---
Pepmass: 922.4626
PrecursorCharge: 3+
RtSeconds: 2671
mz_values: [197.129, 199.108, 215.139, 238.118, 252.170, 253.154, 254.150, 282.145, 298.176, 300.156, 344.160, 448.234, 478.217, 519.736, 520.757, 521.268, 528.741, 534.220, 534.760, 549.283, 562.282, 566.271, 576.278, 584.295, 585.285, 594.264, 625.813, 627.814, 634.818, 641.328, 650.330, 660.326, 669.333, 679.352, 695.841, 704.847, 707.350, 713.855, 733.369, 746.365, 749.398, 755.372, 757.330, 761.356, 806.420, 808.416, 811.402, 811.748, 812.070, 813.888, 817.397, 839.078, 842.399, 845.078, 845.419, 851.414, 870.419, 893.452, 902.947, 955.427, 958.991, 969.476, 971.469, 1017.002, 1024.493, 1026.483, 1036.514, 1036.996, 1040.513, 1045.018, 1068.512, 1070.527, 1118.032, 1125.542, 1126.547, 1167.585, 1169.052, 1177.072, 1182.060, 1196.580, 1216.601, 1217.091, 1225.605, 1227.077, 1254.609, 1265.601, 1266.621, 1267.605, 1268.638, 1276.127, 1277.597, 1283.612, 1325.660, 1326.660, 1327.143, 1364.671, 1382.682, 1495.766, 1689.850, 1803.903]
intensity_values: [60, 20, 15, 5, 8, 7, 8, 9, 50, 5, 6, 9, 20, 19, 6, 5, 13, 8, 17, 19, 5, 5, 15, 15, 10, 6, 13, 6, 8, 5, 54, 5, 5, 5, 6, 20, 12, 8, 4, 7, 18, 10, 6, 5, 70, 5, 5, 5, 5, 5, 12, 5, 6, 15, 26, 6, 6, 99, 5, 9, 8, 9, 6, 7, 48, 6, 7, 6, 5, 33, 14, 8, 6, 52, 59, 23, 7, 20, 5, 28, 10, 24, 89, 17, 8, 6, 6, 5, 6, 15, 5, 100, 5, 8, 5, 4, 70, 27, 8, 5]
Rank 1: LTTPTYGDLNH(+57.02)LVSATMSGVTTC(+57.02)LR (fairly confident)
Mods: carbamidomethylation on H11 and carbamidomethylation on C23; Order not shown by the fragments: G7-D8, C23-R25
Peak assignments: b2-H2O = 197.129; internal TP = 199.108; b2 = 215.139; internal TTP-H2O = 282.145; b3-H2O = 298.176; internal TTP = 300.156; y3 = 448.234; internal PTYGD = 534.220; y4 = 549.283; y5 = 650.330; b13-NH3²⁺ = 733.369; y6 = 749.398; y7 = 806.420; y22³⁺ = 817.397; y15²⁺ = 845.419; y8 = 893.452; y17²⁺ = 958.991; b18-H2O²⁺ = 971.469; y9 = 1024.493; y19-NH3²⁺ = 1036.514; y19²⁺ = 1045.018; y20-NH3²⁺ = 1118.032; y10 = 1125.542; y20²⁺ = 1126.547; y21²⁺ = 1177.072; y11 = 1196.580; y22-H2O²⁺ = 1216.601; y22-NH3²⁺ = 1217.091; y22²⁺ = 1225.605; y12-H2O = 1265.601; y23-NH3²⁺ = 1267.605; y23²⁺ = 1276.127; y12 = 1283.612; y24²⁺ = 1326.660; y13-H2O = 1364.671; y13 = 1382.682; y14 = 1495.766; y15 = 1689.850; y16 = 1803.903

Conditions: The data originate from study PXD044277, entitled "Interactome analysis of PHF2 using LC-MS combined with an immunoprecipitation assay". The analysed material came from Homo sapiens. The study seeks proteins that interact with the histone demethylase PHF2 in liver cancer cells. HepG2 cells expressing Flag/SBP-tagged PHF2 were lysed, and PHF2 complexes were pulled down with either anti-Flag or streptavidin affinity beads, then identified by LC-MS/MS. Recorded for this sample: strain: HepG2; material: cells; genotype: overexpression of Flag/SBP-tagged PHF2; extract: streptavidin affinity pull-down; treatment: bait: Flag/SBP-PHF2. Digestion was done with trypsin. Instrument = Q Exactive; fragmentation = HCD.